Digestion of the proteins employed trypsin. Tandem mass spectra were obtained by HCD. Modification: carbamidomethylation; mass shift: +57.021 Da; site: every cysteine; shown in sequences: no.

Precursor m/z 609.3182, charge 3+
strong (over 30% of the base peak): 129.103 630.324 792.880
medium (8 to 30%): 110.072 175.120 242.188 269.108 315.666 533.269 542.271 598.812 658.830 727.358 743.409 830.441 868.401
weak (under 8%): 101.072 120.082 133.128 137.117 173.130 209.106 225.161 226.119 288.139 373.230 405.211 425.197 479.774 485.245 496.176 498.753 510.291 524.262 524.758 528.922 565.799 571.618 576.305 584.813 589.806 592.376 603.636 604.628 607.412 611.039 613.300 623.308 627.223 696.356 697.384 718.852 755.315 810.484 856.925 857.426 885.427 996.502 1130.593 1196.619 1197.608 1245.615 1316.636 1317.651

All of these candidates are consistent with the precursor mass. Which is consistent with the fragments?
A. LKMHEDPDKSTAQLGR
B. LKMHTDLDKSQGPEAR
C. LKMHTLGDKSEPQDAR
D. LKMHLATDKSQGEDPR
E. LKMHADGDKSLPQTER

Answer: E (LKMHADGDKSLPQTER). b and y ions that find a matching peak: 9 for A, 9 for B, 9 for C, 9 for D and 27 for E.

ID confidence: near certain, 99%
Peaks accounted for: {"imm Q": 101.072, "imm H": 110.072, "y1": 175.120, "int. HA": 209.106, "b2-17": 225.161, "int. PQ": 226.119, "b2": 242.188, "int. MH": 269.108, "y5(2+)": 315.666, "b3": 373.230, "y3": 405.211, "y8(2+)": 479.774, "y13(3+)": 485.245, "b9(2+)": 498.753, "b4": 510.291, "y14(3+)": 528.922, "y4": 533.269, "b10(2+)": 542.271, "y10(2+)": 565.799, "y15(3+)": 571.618, "b11-18(2+)": 589.806, "b11(2+)": 598.812, "parent-17(3+)": 603.636, "y5-17": 613.300, "y11(2+)": 623.308, "y5": 630.324, "y12(2+)": 658.830, "b6": 696.356, "y13-17(2+)": 718.852, "y13(2+)": 727.358, "y6": 743.409, "y14(2+)": 792.880, "y7": 830.441, "y15(2+)": 856.925, "y15(2+) iso1": 857.426, "b8": 868.401, "b9": 996.502, "y10": 1130.593, "b11": 1196.619, "y11": 1245.615, "y12": 1316.636, "y12 iso1": 1317.651}